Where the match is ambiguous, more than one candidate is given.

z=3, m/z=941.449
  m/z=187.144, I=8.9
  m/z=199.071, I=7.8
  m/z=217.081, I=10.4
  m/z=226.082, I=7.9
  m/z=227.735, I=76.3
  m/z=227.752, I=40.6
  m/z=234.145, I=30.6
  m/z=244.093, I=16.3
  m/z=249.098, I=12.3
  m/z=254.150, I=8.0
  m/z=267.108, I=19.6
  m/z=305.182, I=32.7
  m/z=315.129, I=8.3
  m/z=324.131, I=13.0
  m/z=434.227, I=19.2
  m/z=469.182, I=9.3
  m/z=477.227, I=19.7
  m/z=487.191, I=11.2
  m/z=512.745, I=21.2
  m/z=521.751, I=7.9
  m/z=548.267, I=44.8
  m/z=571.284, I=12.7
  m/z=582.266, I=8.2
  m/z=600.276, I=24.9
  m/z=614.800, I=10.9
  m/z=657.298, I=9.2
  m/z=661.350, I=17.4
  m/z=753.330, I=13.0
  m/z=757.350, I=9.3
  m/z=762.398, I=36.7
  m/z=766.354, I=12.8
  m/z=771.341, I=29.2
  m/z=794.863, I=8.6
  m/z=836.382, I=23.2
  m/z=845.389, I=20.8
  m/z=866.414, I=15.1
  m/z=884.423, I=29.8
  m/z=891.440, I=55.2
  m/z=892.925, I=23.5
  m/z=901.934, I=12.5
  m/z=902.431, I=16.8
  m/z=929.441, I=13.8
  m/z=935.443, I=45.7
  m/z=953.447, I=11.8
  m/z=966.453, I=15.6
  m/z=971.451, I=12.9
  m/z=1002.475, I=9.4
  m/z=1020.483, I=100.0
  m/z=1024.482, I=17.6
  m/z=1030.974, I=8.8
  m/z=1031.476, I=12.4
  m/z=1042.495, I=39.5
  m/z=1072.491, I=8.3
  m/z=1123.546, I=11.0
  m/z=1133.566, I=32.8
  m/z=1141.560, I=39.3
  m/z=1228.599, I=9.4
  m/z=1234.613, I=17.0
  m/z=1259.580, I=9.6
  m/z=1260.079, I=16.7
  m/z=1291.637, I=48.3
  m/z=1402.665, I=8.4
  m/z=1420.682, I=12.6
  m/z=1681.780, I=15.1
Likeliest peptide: EHGYLGNLSAVSSSEGTIEETLNEASK (0.99)
Mods: none; Bonds covered: 23 of 26; Precursor neutral mass: 2821.325 Da
Annotated peaks: 199.071 [int SE-H2O] | 217.081 [int SE] | 226.082 [int NE-H2O] | 234.145 [y2+] | 244.093 [int NE] | 249.098 [b2-H2O+] | 267.108 [b2+] | 305.182 [y3+] | 315.129 [int NEA] | 324.131 [b3+] | 434.227 [y4+] | 469.182 [b4-H2O+] | 477.227 [b9-H2O++] | 487.191 [b4+] | 512.745 [b10-H2O++] | 521.751 [b10++] | 548.267 [y5+] | 571.284 [b11++] | 582.266 [b5-H2O+] | 600.276 [b5+] | 614.800 [b12++] | 657.298 [b6+] | 661.350 [y6+] | 753.330 [b7-H2O+] | 757.350 [b15-H2O++] | 762.398 [y7+] | 766.354 [b15++] | 771.341 [b7+] | 794.863 [b16++] | 836.382 [b17-H2O++] | 845.389 [b17++] | 866.414 [b8-H2O+] | 884.423 [b8+] | 891.440 [y8+] | 892.925 [b18-H2O++] | 901.934 [b18++] | 902.431 [b18++ M+1] | 935.443 [prec-H2O+++] | 953.447 [b9-H2O+] | 966.453 [b19++] | 971.451 [b9+] | 1002.475 [y9-H2O+] | 1020.483 [y9+] | 1024.482 [b10-H2O+] | 1030.974 [b20++] | 1031.476 [b20++ M+1] | 1042.495 [b10+] | 1072.491 [b21-H2O++] | 1123.546 [b11-H2O+] | 1133.566 [y10+] | 1141.560 [b11+] | 1228.599 [b12+] | 1234.613 [y11+] | 1259.580 [b24++] | 1260.079 [b24++ M+1] | 1291.637 [y12+] | 1402.665 [b14+] | 1420.682 [y13+] | 1681.780 [y16+]

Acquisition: The protease here was trypsin. The peptide ions were fragmented by HCD.